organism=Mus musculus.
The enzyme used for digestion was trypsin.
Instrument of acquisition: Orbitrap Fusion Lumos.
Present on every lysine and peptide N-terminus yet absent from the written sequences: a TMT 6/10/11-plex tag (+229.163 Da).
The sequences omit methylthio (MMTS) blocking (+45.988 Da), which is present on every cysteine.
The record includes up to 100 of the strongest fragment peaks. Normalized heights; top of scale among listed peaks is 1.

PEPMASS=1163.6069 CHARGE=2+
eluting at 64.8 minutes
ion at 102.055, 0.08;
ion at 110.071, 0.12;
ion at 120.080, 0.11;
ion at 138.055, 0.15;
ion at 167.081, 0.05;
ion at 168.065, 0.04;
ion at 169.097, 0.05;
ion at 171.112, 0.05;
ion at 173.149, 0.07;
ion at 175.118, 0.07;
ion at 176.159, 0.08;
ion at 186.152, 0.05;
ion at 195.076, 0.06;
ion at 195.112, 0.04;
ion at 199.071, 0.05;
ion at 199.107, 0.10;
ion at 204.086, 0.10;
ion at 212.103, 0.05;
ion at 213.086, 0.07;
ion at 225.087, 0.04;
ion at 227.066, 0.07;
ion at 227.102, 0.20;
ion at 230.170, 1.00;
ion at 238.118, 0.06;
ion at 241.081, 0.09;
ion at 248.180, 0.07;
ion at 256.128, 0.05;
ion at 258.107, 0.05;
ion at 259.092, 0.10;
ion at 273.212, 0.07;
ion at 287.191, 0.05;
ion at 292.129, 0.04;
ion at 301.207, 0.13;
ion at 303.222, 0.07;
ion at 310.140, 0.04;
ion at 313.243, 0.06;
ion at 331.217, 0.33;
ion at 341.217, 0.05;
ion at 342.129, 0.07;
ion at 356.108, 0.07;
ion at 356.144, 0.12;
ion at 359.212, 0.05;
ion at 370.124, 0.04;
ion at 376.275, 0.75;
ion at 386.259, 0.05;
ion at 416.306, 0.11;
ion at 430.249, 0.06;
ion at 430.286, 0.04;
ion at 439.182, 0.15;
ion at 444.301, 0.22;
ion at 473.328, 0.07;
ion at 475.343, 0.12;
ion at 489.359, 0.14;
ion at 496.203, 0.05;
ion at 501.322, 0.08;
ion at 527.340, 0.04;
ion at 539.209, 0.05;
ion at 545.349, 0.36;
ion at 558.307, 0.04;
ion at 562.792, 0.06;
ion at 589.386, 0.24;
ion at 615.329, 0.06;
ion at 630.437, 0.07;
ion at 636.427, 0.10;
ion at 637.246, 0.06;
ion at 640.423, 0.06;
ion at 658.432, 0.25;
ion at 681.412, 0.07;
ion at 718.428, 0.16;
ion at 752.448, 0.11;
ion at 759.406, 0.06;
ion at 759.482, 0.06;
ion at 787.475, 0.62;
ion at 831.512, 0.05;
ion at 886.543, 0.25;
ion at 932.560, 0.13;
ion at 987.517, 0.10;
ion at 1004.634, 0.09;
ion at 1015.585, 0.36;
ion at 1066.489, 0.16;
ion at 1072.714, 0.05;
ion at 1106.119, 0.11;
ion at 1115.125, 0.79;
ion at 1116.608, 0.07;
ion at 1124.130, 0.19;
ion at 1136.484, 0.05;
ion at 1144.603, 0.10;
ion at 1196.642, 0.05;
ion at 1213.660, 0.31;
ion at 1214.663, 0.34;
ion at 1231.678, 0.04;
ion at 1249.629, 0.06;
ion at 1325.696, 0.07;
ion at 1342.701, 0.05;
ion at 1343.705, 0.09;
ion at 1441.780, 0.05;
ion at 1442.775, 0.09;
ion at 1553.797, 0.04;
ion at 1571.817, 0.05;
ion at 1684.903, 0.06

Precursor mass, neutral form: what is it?
2325.199 Da [(m/z − 1.00728) × 2].

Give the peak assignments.
230.170 is whole tag | 376.275 is y1 | 787.475 is b5 | 1015.585 is b7 | 545.349 is b3 | 1214.663 is y9-H3PO4 isotope | 331.217 is b1 | 1213.660 is y9-H3PO4 | 658.432 is b4 | 886.543 is b6 | 589.386 is y3 | 444.301 is b2 | 718.428 is y4 | 932.560 is y6 | 475.343 is y2 | 416.306 is a2 | 1442.775 is y11-H3PO4 isotope | 1343.705 is y10-H3PO4 isotope | 102.055 is imm E | 1116.608 is y8-H3PO4 | 303.222 is a1 | 630.437 is a4 | 759.482 is a5 | 640.423 is b4-H2O | 1342.701 is y10-H3PO4 | 1441.780 is y11-H3PO4 | 831.512 is y5 | 527.340 is b3-H2O

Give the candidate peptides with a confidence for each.
TITLEVEPS[Phospho]DTIENVK
Certainty: confident
Runners-up: none in contention

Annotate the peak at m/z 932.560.
For m/z 932.560, the assignment is y6: the last 6 residues (TIENVK), charge 1+.

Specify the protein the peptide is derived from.
Ubiquitin-ribosomal protein eS31 fusion protein (Rps27a, P62983), residues 12 to 27; number of other genes with the same peptide: 6.